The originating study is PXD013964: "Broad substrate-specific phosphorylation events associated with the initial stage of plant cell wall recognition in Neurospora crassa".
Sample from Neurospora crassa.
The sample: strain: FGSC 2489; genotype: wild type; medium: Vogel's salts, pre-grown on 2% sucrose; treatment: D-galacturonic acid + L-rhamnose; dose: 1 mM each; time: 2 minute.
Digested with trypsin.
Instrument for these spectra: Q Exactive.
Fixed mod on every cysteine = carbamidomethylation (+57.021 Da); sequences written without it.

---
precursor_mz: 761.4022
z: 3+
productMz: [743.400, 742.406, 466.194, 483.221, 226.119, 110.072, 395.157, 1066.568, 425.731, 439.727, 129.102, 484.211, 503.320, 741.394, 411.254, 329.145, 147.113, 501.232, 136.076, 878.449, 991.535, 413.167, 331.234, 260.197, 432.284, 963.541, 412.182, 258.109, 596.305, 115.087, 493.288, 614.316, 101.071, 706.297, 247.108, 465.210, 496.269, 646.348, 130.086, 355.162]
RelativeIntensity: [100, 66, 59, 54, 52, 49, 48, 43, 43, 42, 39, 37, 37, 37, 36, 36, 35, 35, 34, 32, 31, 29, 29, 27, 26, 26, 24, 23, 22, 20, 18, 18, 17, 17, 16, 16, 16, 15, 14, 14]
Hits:
- LADRDVAHLPQPINTHAGAASK (prob. 0.60)
Observed mass: 2281.185 Da
What each peak is: 147.113 [y1]; 1066.568 [y11]; 646.348 [y13(2+)]; 741.394 [b7]; 878.449 [b8]; 439.727 [b8(2+)]; 991.535 [b9]; 496.269 [b9(2+)]; 129.102 [y1-18]; 130.086 [y1-17]; 963.541 [a9]; 101.071 [imm Q]; 110.072 [imm H]